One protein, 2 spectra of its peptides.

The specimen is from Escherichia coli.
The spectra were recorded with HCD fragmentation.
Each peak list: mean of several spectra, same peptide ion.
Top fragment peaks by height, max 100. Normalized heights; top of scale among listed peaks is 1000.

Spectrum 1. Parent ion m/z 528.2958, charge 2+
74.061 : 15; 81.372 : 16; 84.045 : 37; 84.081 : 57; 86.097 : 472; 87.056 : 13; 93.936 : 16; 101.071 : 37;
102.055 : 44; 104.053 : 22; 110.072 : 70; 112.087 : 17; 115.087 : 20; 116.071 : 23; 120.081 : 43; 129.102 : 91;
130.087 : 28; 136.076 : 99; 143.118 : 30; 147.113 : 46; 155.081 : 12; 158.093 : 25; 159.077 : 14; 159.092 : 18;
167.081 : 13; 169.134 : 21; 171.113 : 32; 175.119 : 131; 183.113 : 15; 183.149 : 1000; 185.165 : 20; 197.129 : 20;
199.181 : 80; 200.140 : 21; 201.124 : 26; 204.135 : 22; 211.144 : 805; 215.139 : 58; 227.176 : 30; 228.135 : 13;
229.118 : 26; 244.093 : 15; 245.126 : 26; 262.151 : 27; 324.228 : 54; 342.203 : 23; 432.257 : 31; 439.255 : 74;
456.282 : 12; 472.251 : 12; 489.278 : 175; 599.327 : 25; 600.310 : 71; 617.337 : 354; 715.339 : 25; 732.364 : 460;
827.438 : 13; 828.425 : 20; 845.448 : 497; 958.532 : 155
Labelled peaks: y1 +R (175.119), y2 +S (262.151), y4 +GL (432.257), y5 +G (489.278), y6 +Q (617.337), y7 +D (732.364), y8 +I (845.448), y9 +L (958.532), b2 +PL (211.144), b3 +I (324.228), b4 +D (439.255), y1-NH3 (158.093), y2-NH3 (245.126), y5-NH3 (472.251), y6-H2O (599.327), y6-NH3 (600.310), y7-NH3 (715.339), y8-H2O (827.438), y8-NH3 (828.425), a2 (183.149), internal-GL-CO (143.118), internal-GL (171.113), internal-LS-H2O (183.113), internal-LI-CO (199.181), internal-LS (201.124), internal-LI (227.176), internal-GGL (228.135), internal-ID (229.118), internal-DQ (244.093), internal-LID (342.203), Q-NH3 immonium (84.045), L/I immonium (86.097), Q immonium (101.071), R-NH3 immonium (112.087)
Putative peptide: PLIDQGGLSR (confidence 99%)

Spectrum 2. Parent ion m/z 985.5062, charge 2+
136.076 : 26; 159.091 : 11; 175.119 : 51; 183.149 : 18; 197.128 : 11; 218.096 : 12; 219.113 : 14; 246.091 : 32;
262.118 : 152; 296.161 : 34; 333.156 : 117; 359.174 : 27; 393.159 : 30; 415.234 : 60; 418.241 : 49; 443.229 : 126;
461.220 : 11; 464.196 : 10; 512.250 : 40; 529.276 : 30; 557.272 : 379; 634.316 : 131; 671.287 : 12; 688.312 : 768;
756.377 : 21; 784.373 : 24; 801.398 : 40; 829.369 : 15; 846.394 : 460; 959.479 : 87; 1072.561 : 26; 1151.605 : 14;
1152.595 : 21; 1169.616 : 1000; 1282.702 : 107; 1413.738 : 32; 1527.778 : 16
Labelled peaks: y1 +R (175.119), y4 +GSV (418.241), y6 +SE (634.316), y8 +PD (846.394), y9 +L (959.479), y10 +L (1072.561), y11 +P (1169.616), y12 +L (1282.702), y13 +M (1413.738), y14 +N (1527.778), b3 +Q[-17.0265]LA (296.161), b4 +F (443.229), b5 +N (557.272), b6 +M (688.312), b7 +L (801.398), y5-H2O (529.276), y8-NH3 (829.369), y11-H2O (1151.605), y11-NH3 (1152.595), b6-NH3 (671.287), b7-NH3 (784.373), a2 (197.128), a4 (415.234), internal-NM-CO (218.096), internal-AF (219.113), internal-NM (246.091), internal-FN (262.118), internal-AFN (333.156), internal-NML (359.174), internal-FNM (393.159), internal-AFNM (464.196)
Putative peptide: Q[-17.0265]LAFNMLPLLPDSEGSVR (confidence 99%)

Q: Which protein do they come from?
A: USG-1 protein (usg, P08390).

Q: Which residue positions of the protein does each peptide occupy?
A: PLIDQGGLSR (143-152), QLAFNMLPLLPDSEGSVR (194-211).

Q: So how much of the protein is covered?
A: Covered: 28 of 337 residues = 8%.